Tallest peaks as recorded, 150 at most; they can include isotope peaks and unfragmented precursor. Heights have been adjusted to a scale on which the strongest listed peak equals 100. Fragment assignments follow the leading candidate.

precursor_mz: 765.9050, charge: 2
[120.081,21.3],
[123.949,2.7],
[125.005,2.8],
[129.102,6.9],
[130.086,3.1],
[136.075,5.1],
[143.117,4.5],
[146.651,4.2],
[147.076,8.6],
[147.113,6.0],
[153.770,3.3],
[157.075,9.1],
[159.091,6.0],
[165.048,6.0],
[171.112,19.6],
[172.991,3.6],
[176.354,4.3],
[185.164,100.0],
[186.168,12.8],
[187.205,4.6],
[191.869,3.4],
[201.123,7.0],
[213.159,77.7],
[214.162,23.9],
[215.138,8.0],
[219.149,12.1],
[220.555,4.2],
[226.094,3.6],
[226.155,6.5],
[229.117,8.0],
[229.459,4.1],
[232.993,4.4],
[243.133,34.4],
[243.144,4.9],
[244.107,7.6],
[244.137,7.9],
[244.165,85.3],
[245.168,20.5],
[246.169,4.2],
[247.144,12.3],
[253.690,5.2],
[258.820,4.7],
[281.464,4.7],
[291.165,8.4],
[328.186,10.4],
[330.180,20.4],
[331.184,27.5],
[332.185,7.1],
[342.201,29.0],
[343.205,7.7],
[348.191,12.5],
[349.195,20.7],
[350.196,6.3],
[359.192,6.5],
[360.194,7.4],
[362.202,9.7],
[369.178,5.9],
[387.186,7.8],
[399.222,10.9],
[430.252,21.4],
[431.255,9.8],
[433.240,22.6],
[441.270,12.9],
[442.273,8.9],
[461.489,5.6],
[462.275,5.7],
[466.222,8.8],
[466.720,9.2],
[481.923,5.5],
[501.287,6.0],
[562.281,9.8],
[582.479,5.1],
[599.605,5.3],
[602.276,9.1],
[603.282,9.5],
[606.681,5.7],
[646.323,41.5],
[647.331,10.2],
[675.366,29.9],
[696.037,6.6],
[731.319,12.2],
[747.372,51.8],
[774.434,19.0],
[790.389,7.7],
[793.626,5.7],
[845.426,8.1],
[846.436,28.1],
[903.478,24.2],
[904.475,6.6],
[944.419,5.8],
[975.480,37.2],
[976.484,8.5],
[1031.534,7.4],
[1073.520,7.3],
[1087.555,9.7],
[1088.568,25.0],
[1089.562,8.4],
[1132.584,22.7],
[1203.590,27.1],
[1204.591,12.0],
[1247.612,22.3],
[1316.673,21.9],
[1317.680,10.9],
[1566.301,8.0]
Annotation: y1 +K 147.113; y3 +GS 291.165; y4 +A 362.202; y5 +A 433.240; y6 +E 562.281; y7 +L 675.366; y8 +V 774.434; y9 +E 903.478; y10 +Q 1031.534; y11 +T 1132.584; y12 +D 1247.612; b2 +LG 171.112; b4 +LD 399.222; y1-H2O 129.102; y1-NH3 130.086; a2 143.117; y9 M+1 904.475
Possible peptides:
  LGLDTQEVLEAAGSK (0.99)
PTMs: none; Formula: C65H111N17O25; Backbone bonds with an ion: 12 of 14; Source protein: Vi polysaccharide biosynthesis protein VipA/TviB (THSYN_01940, A0A2K8U2M9); Position in protein: 235-249; Residues the ladder does not order: L1-G2, G13-S14

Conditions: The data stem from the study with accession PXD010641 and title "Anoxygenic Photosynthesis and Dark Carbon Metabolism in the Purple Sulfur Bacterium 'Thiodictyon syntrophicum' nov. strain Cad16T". The sample originates from Candidatus Thiodictyon syntrophicum str. Cad16. Enzyme used for proteolysis: trypsin. Note that the data were acquired on Q Exactive with HCD fragmentation.